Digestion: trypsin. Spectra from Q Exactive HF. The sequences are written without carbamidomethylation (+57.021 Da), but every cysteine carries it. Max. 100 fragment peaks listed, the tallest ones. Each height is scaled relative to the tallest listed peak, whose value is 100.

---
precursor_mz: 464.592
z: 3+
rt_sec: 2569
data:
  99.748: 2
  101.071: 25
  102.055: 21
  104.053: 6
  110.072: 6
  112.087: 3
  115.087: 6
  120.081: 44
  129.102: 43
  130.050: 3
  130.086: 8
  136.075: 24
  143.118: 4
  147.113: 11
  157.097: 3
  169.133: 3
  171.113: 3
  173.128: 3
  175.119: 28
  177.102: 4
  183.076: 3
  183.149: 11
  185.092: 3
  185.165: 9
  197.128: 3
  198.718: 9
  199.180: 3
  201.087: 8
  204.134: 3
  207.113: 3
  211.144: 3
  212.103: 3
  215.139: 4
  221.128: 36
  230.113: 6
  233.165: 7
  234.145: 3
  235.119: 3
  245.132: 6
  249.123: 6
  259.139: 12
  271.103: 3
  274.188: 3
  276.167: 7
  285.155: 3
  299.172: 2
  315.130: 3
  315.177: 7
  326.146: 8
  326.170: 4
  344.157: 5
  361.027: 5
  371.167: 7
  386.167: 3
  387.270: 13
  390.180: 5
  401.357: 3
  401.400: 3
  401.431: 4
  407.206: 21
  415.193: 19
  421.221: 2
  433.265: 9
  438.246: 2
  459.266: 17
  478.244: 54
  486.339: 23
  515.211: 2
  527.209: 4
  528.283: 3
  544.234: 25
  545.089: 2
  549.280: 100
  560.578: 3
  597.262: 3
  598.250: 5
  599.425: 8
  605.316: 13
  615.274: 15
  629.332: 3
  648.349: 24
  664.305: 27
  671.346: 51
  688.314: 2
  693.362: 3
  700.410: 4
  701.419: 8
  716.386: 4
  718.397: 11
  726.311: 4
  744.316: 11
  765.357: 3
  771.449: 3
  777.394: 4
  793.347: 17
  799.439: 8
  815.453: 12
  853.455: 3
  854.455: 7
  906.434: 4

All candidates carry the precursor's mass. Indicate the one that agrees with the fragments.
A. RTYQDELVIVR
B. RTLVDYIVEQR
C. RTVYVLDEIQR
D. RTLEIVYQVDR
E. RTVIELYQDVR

A = RTYQDELVIVR. Matching b and y ions: 10 for A, 1 for B, 1 for C, 3 for D and 4 for E.

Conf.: 0.99
Assignments: 101.07 is immonium Q; 102.06 is immonium E; 112.09 is immonium R-NH3; 136.08 is immonium Y; 175.12 is y1+; 274.19 is y2+; 387.27 is y3+; 421.22 is b3+; 486.34 is y4+; 549.28 is b4+; 599.43 is y5+; 664.31 is b5+; 765.36 is a6+; 793.35 is b6+; 906.43 is b7+